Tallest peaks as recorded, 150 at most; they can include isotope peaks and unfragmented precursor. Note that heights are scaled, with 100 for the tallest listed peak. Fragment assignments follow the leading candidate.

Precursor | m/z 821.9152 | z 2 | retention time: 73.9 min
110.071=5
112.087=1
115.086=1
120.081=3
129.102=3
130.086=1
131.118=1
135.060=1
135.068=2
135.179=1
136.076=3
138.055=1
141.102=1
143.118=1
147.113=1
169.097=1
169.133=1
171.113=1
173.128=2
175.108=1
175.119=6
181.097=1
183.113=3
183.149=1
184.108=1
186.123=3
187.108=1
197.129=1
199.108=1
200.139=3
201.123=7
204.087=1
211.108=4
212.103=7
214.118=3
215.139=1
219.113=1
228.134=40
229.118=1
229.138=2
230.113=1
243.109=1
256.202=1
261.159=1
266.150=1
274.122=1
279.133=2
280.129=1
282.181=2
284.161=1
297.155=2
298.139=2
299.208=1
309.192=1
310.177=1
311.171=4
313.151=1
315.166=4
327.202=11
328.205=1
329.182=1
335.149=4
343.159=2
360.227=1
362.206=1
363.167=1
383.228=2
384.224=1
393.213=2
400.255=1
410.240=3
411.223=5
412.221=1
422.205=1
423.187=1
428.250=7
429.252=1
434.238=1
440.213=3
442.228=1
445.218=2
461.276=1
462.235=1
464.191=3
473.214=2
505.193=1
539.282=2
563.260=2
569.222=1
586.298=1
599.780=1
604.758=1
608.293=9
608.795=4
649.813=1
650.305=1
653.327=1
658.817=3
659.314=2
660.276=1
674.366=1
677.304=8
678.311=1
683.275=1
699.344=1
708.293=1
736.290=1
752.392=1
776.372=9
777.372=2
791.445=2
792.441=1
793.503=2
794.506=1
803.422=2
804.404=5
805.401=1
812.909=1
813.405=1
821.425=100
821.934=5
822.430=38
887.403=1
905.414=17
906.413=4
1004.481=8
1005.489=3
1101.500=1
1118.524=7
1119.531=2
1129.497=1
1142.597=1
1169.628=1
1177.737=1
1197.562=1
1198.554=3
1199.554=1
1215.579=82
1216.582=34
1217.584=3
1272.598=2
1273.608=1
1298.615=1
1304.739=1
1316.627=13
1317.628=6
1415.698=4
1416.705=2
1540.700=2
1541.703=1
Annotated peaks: 175.119 (y1); 335.149 (y2); 464.191 (y3); 563.260 (y4); 677.304 (y5); 776.372 (y6); 905.414 (y7); 1004.481 (y8); 1118.524 (y9); 1215.579 (y10); 608.293 (y10^2); 1316.627 (y11); 658.817 (y11^2); 1415.698 (y12); 228.134 (b2); 327.202 (b3); 428.250 (b4); 660.276 (y5-NH3); 887.403 (y7-H2O); 1101.500 (y9-NH3); 1197.562 (y10-H2O); 1198.554 (y10-NH3); 599.780 (y10-NH3^2); 1298.615 (y11-H2O); 649.813 (y11-H2O^2); 650.305 (y11-NH3^2); 699.344 (y12-H2O^2); 211.108 (b2-NH3); 309.192 (b3-H2O); 310.177 (b3-NH3); 410.240 (b4-H2O); 411.223 (b4-NH3); 200.139 (a2); 299.208 (a3); 400.255 (a4); 812.909 (precursor-H2O^2); 171.113 (internal TP-CO); 173.128 (internal VT-CO); 181.097 (internal TP-H2O); 183.113 (internal VT-H2O); 184.108 (internal PN-CO); 186.123 (internal NV-CO); 199.108 (internal TP); 201.123 (internal VT); 212.103 (internal PN); 214.118 (internal NV); 229.118 (internal VE); 297.155 (internal NVT-H2O); 311.171 (internal PNV); 313.151 (internal TPN); 315.166 (internal NVT); 343.159 (internal NVE); 412.221 (internal NVTP); 440.213 (internal PNVE); 442.228 (internal NVEV); 539.282 (internal PNVEV); 653.327 (internal PNVEVN); 112.087 (R-NH3 immonium); 229.138 (b2 isotope); 328.205 (b3 isotope); 429.252 (b4 isotope); 608.795 (y10^2 isotope); 659.314 (y11^2 isotope); 678.311 (y5 isotope); 777.372 (y6 isotope); 813.405 (precursor-H2O^2 isotope); 906.413 (y7 isotope); 1005.489 (y8 isotope); 1119.531 (y9 isotope); 1199.554 (y10-NH3 isotope); 1216.582 (y10 isotope); 1217.584 (y10 2nd isotope); 1317.628 (y11 isotope); 1416.705 (y12 isotope)
What it could be:
1) LNVTPNVEVNVEC[Carbamidomethyl]R (99%)
PTMs: carbamidomethylation on C13; Formula: C68H115N21O24S; Calculated mass: 1641.8145 Da; Backbone bonds with an ion: 12 of 13; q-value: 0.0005; Species: Bos taurus; Observed mass: 1641.816 Da; Peptide ends: one end was not made by the enzyme; Order not fixed by the main ion series: L1-N2

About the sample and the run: The sample was taken from Bos taurus. Conditions of this sample: material: rod outer segment membranes. Peptides were produced with trypsin as the protease. MS instrument: Orbitrap Exploris 480 | fragmentation: HCD.